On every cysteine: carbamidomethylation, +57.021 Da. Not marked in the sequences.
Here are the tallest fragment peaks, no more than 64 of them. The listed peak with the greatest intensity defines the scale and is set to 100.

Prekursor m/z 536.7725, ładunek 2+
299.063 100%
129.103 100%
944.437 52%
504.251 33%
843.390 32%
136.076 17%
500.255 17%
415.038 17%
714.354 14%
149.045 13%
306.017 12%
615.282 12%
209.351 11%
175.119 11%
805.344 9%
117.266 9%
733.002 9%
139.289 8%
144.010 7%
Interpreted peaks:
175.12,y(1) +R
500.26,y(4) +TSH
615.28,y(5) +D
714.35,y(6) +V
843.39,y(7) +E
944.44,y(8) +T
Proposed sequence: KTEVDTSHR (0.99)
Calculated mass: 1071.5309 Da
Precursor mass error: -0.4 ppm
Explained intensity: 29%
Bond coverage: 6 of 8
From protein: Tetratricopeptide repeat protein 21B (TTC21B, Q7Z4L5)
Position in protein: 608-616
Species: Homo sapiens
Neutral mass: 1071.530 Da
Order not shown by the fragments: T6-H8

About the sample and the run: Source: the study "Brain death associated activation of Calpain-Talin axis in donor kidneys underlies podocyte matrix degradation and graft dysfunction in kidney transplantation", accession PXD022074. The sample was sourced from Homo sapiens. Proteins were subjected to digestion with trypsin. The measurements were made on Q Exactive HF.